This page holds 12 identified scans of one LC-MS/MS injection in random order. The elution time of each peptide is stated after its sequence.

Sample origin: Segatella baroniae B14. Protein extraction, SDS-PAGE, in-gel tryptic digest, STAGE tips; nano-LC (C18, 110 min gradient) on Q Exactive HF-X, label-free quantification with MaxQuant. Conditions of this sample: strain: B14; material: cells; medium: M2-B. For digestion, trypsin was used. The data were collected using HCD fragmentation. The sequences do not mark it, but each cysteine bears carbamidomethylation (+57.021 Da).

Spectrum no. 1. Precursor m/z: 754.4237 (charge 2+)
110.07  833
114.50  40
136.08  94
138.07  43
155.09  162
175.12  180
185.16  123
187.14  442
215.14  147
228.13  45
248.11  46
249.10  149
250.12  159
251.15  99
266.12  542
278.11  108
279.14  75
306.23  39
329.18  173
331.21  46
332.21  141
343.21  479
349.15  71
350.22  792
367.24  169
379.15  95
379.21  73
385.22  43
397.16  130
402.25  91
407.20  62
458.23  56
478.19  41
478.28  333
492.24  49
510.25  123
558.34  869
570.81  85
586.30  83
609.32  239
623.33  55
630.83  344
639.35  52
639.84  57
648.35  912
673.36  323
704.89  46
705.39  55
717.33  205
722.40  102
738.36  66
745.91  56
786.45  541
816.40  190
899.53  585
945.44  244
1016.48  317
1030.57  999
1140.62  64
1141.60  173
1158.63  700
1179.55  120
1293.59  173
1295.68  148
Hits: {"VIHQMIIDGVAGVR": "almost certain, 99%"}
Labelled peaks: 175.12 y1 +R; 331.21 y3 +GV; 402.25 y4 +A; 558.34 y6 +GV; 673.36 y7 +D; 786.45 y8 +I; 899.53 y9 +I; 1030.57 y10 +M; 1158.63 y11 +Q; 1295.68 y12 +H; 648.35 y12²⁺; 704.89 y13²⁺ +I; 350.22 b3 +VIH; 478.28 b4 +Q; 609.32 b5 +M; 722.40 b6 +I; 385.22 y4-NH3; 1140.62 y11-H2O; 1141.60 y11-NH3; 570.81 y11-H2O²⁺; 639.35 y12-H2O²⁺; 332.21 b3-H2O; 185.16 a2; 745.91 p-NH3²⁺; 228.13 internal GVA; 251.15 internal IH; 266.12 internal HQ; 379.21 internal IHQ; 397.16 internal HQM; 510.25 internal IHQM; 110.07 immonium H; 705.39 y13²⁺+i
Further peaks fit a co-eluting peptide: TINYAEVMQDPAR, charge 2, m/z 754.36; its peaks: 215.14 b2; 329.18 b3; 343.21 y3; 458.23 y4; 492.24 b4; 586.30 y5; 717.33 y6; 816.40 y7; 945.44 y8; 1016.48 y9; 1179.55 y10; 1293.59 y11
Recorded at 58.1 min

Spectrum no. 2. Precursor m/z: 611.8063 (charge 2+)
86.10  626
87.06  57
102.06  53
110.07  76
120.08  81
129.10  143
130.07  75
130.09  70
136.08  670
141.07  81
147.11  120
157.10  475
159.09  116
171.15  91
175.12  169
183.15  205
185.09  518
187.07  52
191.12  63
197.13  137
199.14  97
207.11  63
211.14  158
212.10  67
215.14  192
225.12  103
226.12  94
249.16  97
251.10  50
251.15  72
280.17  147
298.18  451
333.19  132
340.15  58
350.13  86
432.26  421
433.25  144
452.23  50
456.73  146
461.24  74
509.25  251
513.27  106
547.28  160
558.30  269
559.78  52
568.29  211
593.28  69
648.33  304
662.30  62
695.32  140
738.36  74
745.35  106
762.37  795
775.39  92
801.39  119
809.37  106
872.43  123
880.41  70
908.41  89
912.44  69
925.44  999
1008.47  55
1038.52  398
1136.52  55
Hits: {"SPLYNTDGSIR": "almost certain, 99%"}
Labelled peaks: 175.12 y1 +R; 432.26 y4 +GSI; 547.28 y5 +D; 648.33 y6 +T; 762.37 y7 +N; 925.44 y8 +Y; 1038.52 y9 +L; 568.29 y10²⁺ +P; 185.09 b2 +SP; 298.18 b3 +L; 461.24 b4 +Y; 745.35 y7-NH3; 908.41 y8-NH3; 559.78 y10-NH3²⁺; 280.17 b3-H2O; 157.10 a2; 183.15 internal PL-CO; 211.14 internal PL; 86.10 immonium L/I; 87.06 immonium N; 136.08 immonium Y
Further peaks fit a co-eluting peptide: ADYANEPQWK, charge 2, m/z 611.28; its peaks: 147.11 y1; 187.07 b2; 333.19 y2; 350.13 b3; 558.30 y4; 801.39 y6; 872.43 y7
Recorded at 45.3 min

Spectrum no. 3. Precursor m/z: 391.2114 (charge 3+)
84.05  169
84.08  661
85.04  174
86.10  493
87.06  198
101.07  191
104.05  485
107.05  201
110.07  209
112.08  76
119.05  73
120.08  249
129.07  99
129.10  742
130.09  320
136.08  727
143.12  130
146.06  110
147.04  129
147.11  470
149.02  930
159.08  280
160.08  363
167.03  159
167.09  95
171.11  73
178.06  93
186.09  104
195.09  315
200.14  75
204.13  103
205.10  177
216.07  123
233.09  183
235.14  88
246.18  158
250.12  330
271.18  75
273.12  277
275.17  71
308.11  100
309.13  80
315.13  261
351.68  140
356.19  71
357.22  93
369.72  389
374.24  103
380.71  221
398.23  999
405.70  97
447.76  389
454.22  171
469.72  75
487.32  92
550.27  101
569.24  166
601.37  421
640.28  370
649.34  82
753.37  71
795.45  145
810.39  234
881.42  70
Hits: {"NYVGHNIQVK": "almost certain, 99%"}
Labelled peaks: 147.11 y1 +K; 246.18 y2 +V; 374.24 y3 +Q; 487.32 y4 +I; 601.37 y5 +N; 369.72 y6²⁺ +H; 795.45 y7 +G; 398.23 y7²⁺; 447.76 y8²⁺ +V; 129.10 y1-H2O; 130.09 y1-NH3; 357.22 y3-NH3; 87.06 a1; 250.12 a2; 309.13 internal GHN; 84.05 immonium Q-NH3; 84.08 immonium K-NH3; 86.10 immonium L/I; 101.07 immonium Q; 110.07 immonium H; 136.08 immonium Y
Recorded at 35.4 min

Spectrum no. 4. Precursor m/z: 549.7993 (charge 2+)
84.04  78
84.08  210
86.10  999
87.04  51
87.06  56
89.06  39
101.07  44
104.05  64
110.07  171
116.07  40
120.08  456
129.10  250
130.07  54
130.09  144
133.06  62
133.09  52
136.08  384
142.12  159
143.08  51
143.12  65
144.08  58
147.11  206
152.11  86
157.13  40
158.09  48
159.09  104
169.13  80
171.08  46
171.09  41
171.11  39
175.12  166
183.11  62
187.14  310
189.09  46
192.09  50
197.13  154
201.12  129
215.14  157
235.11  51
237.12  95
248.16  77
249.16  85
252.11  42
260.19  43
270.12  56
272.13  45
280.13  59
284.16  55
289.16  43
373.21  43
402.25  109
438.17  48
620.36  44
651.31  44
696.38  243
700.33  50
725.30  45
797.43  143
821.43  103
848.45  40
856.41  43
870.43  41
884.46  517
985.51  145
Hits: {"LTSTFFLNR": "almost certain, 99%"}
Labelled peaks: 175.12 y1 +R; 289.16 y2 +N; 402.25 y3 +L; 696.38 y5 +FF; 797.43 y6 +T; 884.46 y7 +S; 985.51 y8 +T; 215.14 b2 +LT; 158.09 y1-NH3; 197.13 b2-H2O; 284.16 b3-H2O; 187.14 a2; 171.08 internal TS-H2O; 189.09 internal TS; 86.10 immonium L/I; 87.06 immonium N; 120.08 immonium F
Recorded at 63.5 min

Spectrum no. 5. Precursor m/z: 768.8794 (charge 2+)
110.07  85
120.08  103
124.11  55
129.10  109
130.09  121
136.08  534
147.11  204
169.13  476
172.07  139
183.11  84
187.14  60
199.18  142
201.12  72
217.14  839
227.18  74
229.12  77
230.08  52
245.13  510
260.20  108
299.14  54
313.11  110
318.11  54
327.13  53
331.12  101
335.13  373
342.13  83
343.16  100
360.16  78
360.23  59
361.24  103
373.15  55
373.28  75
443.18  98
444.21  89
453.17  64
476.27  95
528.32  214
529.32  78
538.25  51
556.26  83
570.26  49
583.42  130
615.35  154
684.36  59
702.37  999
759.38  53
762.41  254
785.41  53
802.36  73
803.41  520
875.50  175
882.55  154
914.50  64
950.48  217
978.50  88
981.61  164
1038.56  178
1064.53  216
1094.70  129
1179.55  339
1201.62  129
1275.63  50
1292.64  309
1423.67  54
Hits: {"IMLDNFTPEDTLK": "highly likely, 90%"}
Labelled peaks: 147.11 y1 +K; 260.20 y2 +L; 361.24 y3 +T; 476.27 y4 +D; 702.37 y6 +PE; 803.41 y7 +T; 950.48 y8 +F; 1064.53 y9 +N; 1179.55 y10 +D; 1292.64 y11 +L; 1423.67 y12 +M; 245.13 b2 +IM; 129.10 y1-H2O; 130.09 y1-NH3; 684.36 y6-H2O; 785.41 y7-H2O; 570.26 b5-NH3; 217.14 a2; 201.12 internal LD-CO; 229.12 internal LD; 230.08 internal DN; 342.13 internal PED; 343.16 internal LDN; 360.16 internal MLD; 443.18 internal TPED; 120.08 immonium F
Recorded at 69.2 min

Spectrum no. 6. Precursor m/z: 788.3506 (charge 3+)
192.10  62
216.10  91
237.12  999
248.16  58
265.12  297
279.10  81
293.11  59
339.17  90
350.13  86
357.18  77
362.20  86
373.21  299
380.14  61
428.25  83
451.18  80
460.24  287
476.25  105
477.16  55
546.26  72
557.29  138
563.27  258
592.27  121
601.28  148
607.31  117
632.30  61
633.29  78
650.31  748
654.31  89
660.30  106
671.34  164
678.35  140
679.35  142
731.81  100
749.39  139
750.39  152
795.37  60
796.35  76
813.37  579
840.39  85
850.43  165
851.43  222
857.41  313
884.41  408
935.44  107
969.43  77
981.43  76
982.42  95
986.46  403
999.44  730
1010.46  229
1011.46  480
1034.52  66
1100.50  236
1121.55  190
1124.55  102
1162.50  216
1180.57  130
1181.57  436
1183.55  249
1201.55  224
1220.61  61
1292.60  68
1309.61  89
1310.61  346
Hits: {"KGELENWENTYDAYSSNNTK": "almost certain, 99%"}
Labelled peaks: 248.16 y2 +TK; 362.20 y3 +N; 476.25 y4 +N; 563.27 y5 +S; 650.31 y6 +S; 813.37 y7 +Y; 884.41 y8 +A; 999.44 y9 +D; 1162.50 y10 +Y; 428.25 b4; 557.29 b5 +E; 671.34 b6 +N; 857.41 b7 +W; 986.46 b8 +E; 1100.50 b9 +N; 1201.55 b10 +T; 601.28 b10²⁺; 546.26 y5-NH3; 632.30 y6-H2O; 633.29 y6-NH3; 795.37 y7-H2O; 796.35 y7-NH3; 981.43 y9-H2O; 982.42 y9-NH3; 654.31 b6-NH3; 840.39 b7-NH3; 969.43 b8-NH3; 1183.55 b10-H2O; 592.27 b10-H2O²⁺; 731.81 b12-NH3²⁺; 216.10 internal NT; 279.10 internal YD; 339.17 internal LEN-H2O; 350.13 internal YDA; 357.18 internal LEN; 380.14 internal TYD
Further peaks fit a co-eluting peptide: TYEGLCTAAFSPEK, charge 2, m/z 787.36; its peaks: 265.12 b2; 373.21 y3; 451.18 b4; 460.24 y4; 607.31 y5; 678.35 y6; 749.39 y7; 850.43 y8; 1010.46 y9; 1180.57 y11; 1309.61 y12
Recorded at 58.0 min

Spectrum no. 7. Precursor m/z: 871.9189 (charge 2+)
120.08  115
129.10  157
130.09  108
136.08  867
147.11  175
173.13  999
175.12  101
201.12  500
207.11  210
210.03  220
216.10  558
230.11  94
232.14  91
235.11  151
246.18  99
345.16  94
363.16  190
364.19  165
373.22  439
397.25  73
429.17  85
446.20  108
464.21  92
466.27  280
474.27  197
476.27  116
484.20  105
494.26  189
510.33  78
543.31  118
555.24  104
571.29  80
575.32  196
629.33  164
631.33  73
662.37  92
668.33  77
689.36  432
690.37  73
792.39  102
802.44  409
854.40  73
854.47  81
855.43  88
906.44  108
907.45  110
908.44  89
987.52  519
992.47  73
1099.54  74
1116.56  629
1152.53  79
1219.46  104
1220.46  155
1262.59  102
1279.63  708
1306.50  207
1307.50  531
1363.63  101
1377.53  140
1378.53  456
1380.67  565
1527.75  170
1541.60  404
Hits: {"TNFTYENALNTTPTR": "almost certain, 99%"}
Labelled peaks: 175.12 y1 +R; 373.22 y3 +PT; 474.27 y4 +T; 575.32 y5 +T; 689.36 y6 +N; 802.44 y7 +L; 987.52 y9 +NA; 494.26 y9²⁺; 1116.56 y10 +E; 1279.63 y11 +Y; 1380.67 y12 +T; 1527.75 y13 +F; 216.10 b2 +TN; 363.16 b3 +F; 464.21 b4 +T; 1099.54 y10-NH3; 1262.59 y11-NH3; 345.16 b3-H2O; 446.20 b4-H2O; 120.08 immonium F; 136.08 immonium Y
Recorded at 56.0 min

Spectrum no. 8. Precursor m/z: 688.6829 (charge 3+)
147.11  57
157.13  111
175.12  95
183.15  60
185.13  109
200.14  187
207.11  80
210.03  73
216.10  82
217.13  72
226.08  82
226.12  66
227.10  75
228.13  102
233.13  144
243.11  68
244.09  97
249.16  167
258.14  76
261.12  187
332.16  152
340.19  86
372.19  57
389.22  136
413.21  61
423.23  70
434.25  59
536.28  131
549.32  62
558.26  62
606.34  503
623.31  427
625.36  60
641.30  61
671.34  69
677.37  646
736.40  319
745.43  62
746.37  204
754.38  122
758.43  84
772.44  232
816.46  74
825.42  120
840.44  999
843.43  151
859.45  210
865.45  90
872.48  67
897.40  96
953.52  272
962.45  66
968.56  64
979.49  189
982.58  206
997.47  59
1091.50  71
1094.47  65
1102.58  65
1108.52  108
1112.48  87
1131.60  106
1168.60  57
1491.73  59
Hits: {"AIM[Oxidation]PELTALENELSFNQK": "almost certain, 99%"}
Labelled peaks: 147.11 y1 +K; 389.22 y3 +NQ; 536.28 y4 +F; 623.31 y5 +S; 736.40 y6 +L; 865.45 y7 +E; 979.49 y8 +N; 1108.52 y9 +E; 185.13 b2 +AI; 332.16 b3 +M[Oxidation]; 558.26 b5 +PE; 671.34 b6 +L; 843.43 b8 +TA; 258.14 y2-NH3; 372.19 y3-NH3; 1091.50 y9-NH3; 754.38 b7-H2O; 825.42 b8-H2O; 157.13 a2; 340.19 internal PEL; 625.36 internal PELTAL
Further peaks fit a co-eluting peptide: LYGFSEAESQIYAGNIFR, charge 3, m/z 689.01; its peaks: 175.12 y1; 606.34 y5; 677.37 y6; 840.44 y7; 897.40 b8; 953.52 y8; 1112.48 b10
Recorded at 79.1 min

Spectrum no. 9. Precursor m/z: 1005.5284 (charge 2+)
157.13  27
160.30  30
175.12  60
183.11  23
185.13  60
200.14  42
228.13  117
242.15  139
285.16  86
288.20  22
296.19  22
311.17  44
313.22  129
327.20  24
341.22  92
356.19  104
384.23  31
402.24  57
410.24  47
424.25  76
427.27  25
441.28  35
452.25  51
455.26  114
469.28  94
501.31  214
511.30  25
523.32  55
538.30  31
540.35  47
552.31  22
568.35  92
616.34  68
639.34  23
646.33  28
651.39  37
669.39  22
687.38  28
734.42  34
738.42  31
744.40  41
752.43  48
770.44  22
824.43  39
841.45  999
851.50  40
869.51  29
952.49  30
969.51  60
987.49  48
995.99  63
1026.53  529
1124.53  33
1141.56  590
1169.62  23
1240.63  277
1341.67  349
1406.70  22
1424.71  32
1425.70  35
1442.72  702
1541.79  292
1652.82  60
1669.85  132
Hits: {"IAGVQVTTVDGQPGADVNIR": "almost certain, 99%"}
Labelled peaks: 175.12 y1 +R; 288.20 y2 +I; 402.24 y3 +N; 501.31 y4 +V; 616.34 y5 +D; 687.38 y6 +A; 744.40 y7 +G; 841.45 y8 +P; 969.51 y9 +Q; 1026.53 y10 +G; 1141.56 y11 +D; 1240.63 y12 +V; 1341.67 y13 +T; 1442.72 y14 +T; 1541.79 y15 +V; 1669.85 y16 +Q; 185.13 b2 +IA; 242.15 b3 +G; 341.22 b4 +V; 469.28 b5 +Q; 568.35 b6 +V; 669.39 b7 +T; 770.44 b8 +T; 869.51 b9 +V; 1169.62 b12 +DGQ; 824.43 y8-NH3; 952.49 y9-NH3; 1124.53 y11-NH3; 1424.71 y14-H2O; 1425.70 y14-NH3; 1652.82 y16-NH3; 452.25 b5-NH3; 651.39 b7-H2O; 752.43 b8-H2O; 851.50 b9-H2O; 157.13 a2; 313.22 a4; 441.28 a5; 540.35 a6; 200.14 internal VQ-CO; 228.13 internal VQ; 285.16 internal GVQ; 327.20 internal VQV; 356.19 internal AGVQ; 384.23 internal GVQV
Recorded at 58.9 min

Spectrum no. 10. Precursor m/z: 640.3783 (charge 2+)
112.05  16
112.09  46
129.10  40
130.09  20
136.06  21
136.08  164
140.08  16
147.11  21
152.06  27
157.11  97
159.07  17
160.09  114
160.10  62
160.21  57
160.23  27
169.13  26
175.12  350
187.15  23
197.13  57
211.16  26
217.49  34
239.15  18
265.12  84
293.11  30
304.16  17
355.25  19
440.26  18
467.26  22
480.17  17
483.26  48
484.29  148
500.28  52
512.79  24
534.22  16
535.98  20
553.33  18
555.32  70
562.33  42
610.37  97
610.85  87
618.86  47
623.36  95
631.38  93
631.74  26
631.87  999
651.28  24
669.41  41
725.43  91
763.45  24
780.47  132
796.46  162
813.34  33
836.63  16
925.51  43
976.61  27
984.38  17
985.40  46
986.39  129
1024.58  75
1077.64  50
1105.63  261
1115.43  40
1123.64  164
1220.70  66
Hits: {"RVVEAPKPVER": "almost certain, 99%"}
Labelled peaks: 175.12 y1 +R; 304.16 y2 +E; 500.28 y4 +PV; 725.43 y6 +PK; 796.46 y7 +A; 925.51 y8 +E; 1024.58 y9 +V; 512.79 y9²⁺; 1123.64 y10 +V; 562.33 y10²⁺; 355.25 b3 +RVV; 484.29 b4 +E; 555.32 b5 +A; 780.47 b7 +PK; 976.61 b9 +PV; 1105.63 b10 +E; 553.33 b10²⁺; 157.11 y1-H2O; 483.26 y4-NH3; 610.37 y5-H2O; 239.15 b2-NH3; 467.26 b4-NH3; 763.45 b7-NH3; 1077.64 a10; 631.38 p-H2O²⁺; 631.87 p-NH3²⁺; 169.13 internal PV-CO; 197.13 internal PV; 112.09 immonium R-NH3
Recorded at 29.9 min

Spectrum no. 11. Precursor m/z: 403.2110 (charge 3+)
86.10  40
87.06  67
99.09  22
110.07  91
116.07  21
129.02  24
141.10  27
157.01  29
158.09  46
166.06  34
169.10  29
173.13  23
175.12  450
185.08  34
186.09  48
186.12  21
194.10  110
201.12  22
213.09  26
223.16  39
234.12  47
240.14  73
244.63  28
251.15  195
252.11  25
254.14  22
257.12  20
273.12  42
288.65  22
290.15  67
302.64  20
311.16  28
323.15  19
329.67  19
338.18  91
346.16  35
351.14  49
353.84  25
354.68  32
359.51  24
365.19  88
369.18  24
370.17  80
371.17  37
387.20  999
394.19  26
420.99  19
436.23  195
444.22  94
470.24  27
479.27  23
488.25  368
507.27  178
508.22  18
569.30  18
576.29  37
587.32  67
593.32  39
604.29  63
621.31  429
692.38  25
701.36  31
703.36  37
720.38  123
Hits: {"LHNAANVTPDR": "almost certain, 99%"}
Labelled peaks: 175.12 y1 +R; 290.15 y2 +D; 387.20 y3 +P; 194.10 y3²⁺; 488.25 y4 +T; 244.63 y4²⁺; 587.32 y5 +V; 701.36 y6 +N; 251.15 b2 +LH; 365.19 b3 +N; 436.23 b4 +A; 507.27 b5 +A; 254.14 b5²⁺; 621.31 b6 +N; 311.16 b6²⁺; 720.38 b7 +V; 158.09 y1-NH3; 273.12 y2-NH3; 369.18 y3-H2O; 370.17 y3-NH3; 470.24 y4-H2O; 569.30 y5-H2O; 604.29 b6-NH3; 302.64 b6-NH3²⁺; 703.36 b7-NH3; 223.16 a2; 479.27 a5; 593.32 a6; 692.38 a7; 173.13 internal VT-CO; 186.09 internal NA; 201.12 internal VT; 213.09 internal PD; 252.11 internal HN; 257.12 internal NAA; 323.15 internal HNA; 371.17 internal NAAN; 394.19 internal HNAA; 86.10 immonium L/I; 87.06 immonium N; 110.07 immonium H
Recorded at 27.3 min

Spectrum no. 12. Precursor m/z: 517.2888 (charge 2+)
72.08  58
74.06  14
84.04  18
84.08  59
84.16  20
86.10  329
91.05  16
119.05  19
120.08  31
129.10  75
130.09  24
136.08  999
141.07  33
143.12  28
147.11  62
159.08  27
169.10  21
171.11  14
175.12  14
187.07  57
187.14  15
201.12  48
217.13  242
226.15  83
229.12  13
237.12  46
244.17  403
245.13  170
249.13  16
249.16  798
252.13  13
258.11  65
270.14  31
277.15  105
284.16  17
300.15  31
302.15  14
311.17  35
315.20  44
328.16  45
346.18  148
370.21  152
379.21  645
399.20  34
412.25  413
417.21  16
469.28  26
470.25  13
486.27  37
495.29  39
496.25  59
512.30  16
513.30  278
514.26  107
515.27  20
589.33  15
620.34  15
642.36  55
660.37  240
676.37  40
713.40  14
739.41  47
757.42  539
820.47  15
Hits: {"YLPFTPAPK": "almost certain, 99%"}
Labelled peaks: 147.11 y1 +K; 244.17 y2 +P; 315.20 y3 +A; 412.25 y4 +P; 513.30 y5 +T; 660.37 y6 +F; 757.42 y7 +P; 379.21 y7²⁺; 277.15 b2 +YL; 129.10 y1-H2O; 130.09 y1-NH3; 226.15 y2-H2O; 495.29 y5-H2O; 642.36 y6-H2O; 739.41 y7-H2O; 370.21 y7-H2O²⁺; 249.16 a2; 169.10 internal PA; 217.13 internal PF-CO; 245.13 internal PF; 252.13 internal TPA-H2O; 270.14 internal TPA; 328.16 internal PFT-H2O; 346.18 internal PFT; 417.21 internal FTPA; 74.06 immonium T; 84.08 immonium K-NH3; 86.10 immonium L/I; 120.08 immonium F; 136.08 immonium Y
Recorded at 58.4 min